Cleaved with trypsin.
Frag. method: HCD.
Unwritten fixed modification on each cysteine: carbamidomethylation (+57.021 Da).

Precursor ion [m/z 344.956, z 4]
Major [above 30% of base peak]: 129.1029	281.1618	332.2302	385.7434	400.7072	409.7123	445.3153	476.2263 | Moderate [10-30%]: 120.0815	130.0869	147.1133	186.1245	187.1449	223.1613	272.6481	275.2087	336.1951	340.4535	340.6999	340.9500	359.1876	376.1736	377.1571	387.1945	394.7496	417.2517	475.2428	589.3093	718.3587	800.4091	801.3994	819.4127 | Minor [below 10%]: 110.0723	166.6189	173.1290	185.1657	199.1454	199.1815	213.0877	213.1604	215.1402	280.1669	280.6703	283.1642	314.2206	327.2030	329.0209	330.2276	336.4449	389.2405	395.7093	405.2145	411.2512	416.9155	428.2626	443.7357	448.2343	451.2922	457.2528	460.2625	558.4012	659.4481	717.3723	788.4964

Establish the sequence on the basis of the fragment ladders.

The neutral mass of the precursor (m/z 344.956, 4+) is 1375.795 Da.

The y ions, taken from the C-terminus, build up from water plus a proton (19.018):
y1 147.1133: +128.0955 = K
y2 275.2087: +128.0954 = K
y3 332.2302: +57.0215 = G
y4 445.3153: +113.0851 = L/I
y5 558.4012: +113.0859 = L/I
y6 659.4481: +101.0469 = T
y7 788.4964: +129.0483 = E
From the final y ion to the whole peptide (MH+): 588.31 = a stretch of undetermined residues

b ladder (N-terminus first), start = proton (1.007):
b(n) 377.1571: +376.1498 = a stretch of undetermined residues
b(n) 476.2263: +99.0692 = V
b(n) 589.3093: +113.0830 = L/I
b(n) 718.3587: +129.0494 = E

Sequence with mass gaps: [376.1498]VLETLLGKK. Any L could be I.

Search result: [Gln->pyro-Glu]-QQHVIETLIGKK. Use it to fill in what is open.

- [Gln->pyro-Glu]-QQH: calculated 376.150, observed 376.1498
Total: 1375.782 Da calculated, 1375.795 Da from the precursor.

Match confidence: 0.99
Peaks accounted for:
147.1133  y1 +K
275.2087  y2 +K
332.2302  y3 +G
166.6189  y3^2
445.3153  y4 +I
223.1613  y4^2
558.4012  y5 +L
659.4481  y6 +T
330.2276  y6^2
788.4964  y7 +E
394.7496  y7^2
451.2922  y8^2 +I
377.1571  b3 +[Gln->pyro-Glu]-QQH
476.2263  b4 +V
589.3093  b5 +I
718.3587  b6 +E
129.1029  y1-H2O
130.0869  y1-NH3
314.2206  y3-H2O
385.7434  y7-H2O^2
801.3994  b7-H2O
448.2343  a4
340.4535  prec-H2O^4
340.6999  prec-NH3^4
185.1657  internal VI-CO
186.1245  internal GK
187.1449  internal TL-CO
213.1604  internal VI
215.1402  internal TL
110.0723  immonium H
340.9500  prec-NH3^4 13C